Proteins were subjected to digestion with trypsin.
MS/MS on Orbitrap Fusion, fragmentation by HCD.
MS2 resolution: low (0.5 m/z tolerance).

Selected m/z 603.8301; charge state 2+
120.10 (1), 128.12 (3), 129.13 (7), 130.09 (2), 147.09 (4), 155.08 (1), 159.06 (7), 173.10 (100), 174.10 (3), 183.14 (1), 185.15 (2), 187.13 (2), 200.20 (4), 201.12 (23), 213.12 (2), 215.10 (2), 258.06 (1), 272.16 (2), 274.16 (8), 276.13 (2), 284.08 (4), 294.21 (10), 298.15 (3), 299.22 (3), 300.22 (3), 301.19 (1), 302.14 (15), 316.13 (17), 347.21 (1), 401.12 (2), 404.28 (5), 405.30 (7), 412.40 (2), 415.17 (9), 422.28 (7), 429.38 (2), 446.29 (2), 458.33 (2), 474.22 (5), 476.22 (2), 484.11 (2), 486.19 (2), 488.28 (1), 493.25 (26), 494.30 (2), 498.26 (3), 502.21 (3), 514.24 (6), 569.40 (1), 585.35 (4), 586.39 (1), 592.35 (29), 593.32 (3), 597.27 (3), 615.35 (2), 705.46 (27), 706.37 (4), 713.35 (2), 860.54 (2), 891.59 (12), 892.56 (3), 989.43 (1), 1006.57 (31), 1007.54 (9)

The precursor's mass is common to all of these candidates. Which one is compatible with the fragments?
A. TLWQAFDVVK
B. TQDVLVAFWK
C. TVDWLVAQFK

Choice C (TVDWLVAQFK).

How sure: 99%
Peak identities: 120.10: imm F | 129.13: y1-H2O | 147.09: y1 | 159.06: imm W | 173.10: a2 | 201.12: b2 | 294.21: y2 | 298.15: b3-H2O | 316.13: b3 | 404.28: y3-H2O | 405.30: y3-NH3 | 422.28: y3 | 474.22: a4 | 493.25: y4 | 494.30: y4 13C | 502.21: b4 | 592.35: y5 | 593.32: y5 13C | 597.27: b5-H2O | 615.35: b5 | 705.46: y6 | 706.37: y6 13C | 891.59: y7 | 892.56: y7 13C | 1006.57: y8 | 1007.54: y8 13C